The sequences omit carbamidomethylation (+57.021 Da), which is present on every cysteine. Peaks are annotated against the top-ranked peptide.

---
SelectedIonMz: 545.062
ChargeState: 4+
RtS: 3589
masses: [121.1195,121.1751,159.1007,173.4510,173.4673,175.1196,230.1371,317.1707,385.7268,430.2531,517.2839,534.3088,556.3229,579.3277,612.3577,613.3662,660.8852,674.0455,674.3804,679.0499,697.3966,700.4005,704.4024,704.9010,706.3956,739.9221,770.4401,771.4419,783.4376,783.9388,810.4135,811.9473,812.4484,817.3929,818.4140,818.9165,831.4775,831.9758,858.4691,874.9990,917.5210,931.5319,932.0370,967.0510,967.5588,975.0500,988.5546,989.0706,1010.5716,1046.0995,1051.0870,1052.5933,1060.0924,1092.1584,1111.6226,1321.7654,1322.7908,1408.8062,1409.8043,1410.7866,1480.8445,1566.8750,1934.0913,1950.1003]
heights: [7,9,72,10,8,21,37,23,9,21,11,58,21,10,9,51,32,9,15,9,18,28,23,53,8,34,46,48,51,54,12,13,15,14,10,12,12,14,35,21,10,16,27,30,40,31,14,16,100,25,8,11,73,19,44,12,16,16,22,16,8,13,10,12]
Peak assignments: 175.1196 (y1+), 159.1007 (z1+), 230.1371 (z2+), 317.1707 (z3+), 430.2531 (z4+), 517.2839 (z5+), 770.4401 (z7+), 385.7268 (z7++), 534.3088 (z10++), 660.8852 (z12++), 704.4024 (z13++), 739.9221 (z14++), 783.4376 (z15++), 811.9473 (z16++), 697.3966 (z21+++), 613.3662 (c7+), 700.4005 (c8+), 771.4419 (c9+), 858.4691 (c10+), 1111.6226 (c12+), 556.3229 (c12++), 1408.8062 (c15+), 704.9010 (c15++), 831.4775 (c17++), 874.9990 (c18++), 931.5319 (c19++), 975.0500 (c20++), 1010.5716 (c21++), 674.0455 (c21+++), 1321.7654 (z12+H+), 1566.8750 (z15+H+), 612.3577 (c7-H+), 674.3804 (c21+++ isotope), 783.9388 (z15++ isotope), 812.4484 (z16++ isotope), 831.9758 (c17++ isotope), 932.0370 (c19++ isotope), 1409.8043 (c15+ isotope)
Candidate sequences: {"AASVIPGSASRPTPVRPSLSAR": "99%"}
Matched intensity: 73%
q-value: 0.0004
Protein's organism: Mus musculus

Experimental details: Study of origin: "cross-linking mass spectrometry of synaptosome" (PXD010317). The sample was prepared from Mus musculus. Sample conditions: run type: fraction series; strain: C57BL/6; material: cerebellum; extract: synaptosome fraction; treatment: DSSO cross-linking; fraction: SCX fraction 17. Protease: trypsin. Instrument used: LTQ Orbitrap Elite. Fragmentation used: ETD.